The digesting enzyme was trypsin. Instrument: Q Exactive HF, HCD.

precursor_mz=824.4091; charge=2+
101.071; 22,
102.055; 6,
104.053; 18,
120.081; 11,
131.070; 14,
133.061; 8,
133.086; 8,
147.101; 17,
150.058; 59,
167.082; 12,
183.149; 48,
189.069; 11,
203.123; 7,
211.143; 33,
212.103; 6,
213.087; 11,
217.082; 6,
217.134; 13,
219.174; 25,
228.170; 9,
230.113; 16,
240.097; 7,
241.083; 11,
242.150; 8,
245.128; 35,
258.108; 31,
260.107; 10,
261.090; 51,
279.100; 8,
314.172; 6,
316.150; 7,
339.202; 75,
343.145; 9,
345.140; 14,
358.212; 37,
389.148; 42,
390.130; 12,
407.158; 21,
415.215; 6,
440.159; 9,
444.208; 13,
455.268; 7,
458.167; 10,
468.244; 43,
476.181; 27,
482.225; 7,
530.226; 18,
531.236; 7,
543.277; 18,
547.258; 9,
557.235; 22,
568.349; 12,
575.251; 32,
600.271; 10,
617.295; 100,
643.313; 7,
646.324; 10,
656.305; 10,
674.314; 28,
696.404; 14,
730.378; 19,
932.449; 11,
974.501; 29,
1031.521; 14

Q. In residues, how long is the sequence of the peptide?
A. 15 residues in total.

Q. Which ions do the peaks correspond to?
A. y1 150.058, y2 279.100, y3 407.158, y5 617.295, y6 730.378, y8 974.501, b2 189.069, b3 260.107, b5 476.181, b6 575.251, b7 674.314, b10 1031.521, y2-H2O 261.090, y3-H2O 389.148, y3-NH3 390.130, y5-NH3 600.271, b4-H2O 343.145, b5-H2O 458.167, b6-H2O 557.235, b7-H2O 656.305, a7 646.324, LP-CO internal 183.149, LP internal 211.143, GAT-H2O internal 212.103, TD internal 217.082, PF-CO internal 217.134, GAT internal 230.113, QE-H2O internal 240.097, IQ internal 242.150, PF internal 245.128, QE internal 258.108, DVV internal 314.172, TDV internal 316.150, PIQ internal 339.202, GATD internal 345.140, PFL internal 358.212, TDVV internal 415.215, PIQE internal 468.244, PFLPI internal 568.349, PFLPIQ internal 696.404, imm. Q 101.071, imm. E 102.055, imm. M 104.053, imm. F 120.081

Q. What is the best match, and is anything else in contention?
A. MGATDVVPFLPIQEM
P(correct): 0.99
Competing matches: none found

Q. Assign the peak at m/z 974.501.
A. m/z 974.501 is assigned as y8, that is, the last 8 residues (PFLPIQEM), charge 1+.

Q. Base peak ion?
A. You are looking at y5 at m/z 617.295, which corresponds to the last 5 residues (PIQEM), charge 1+.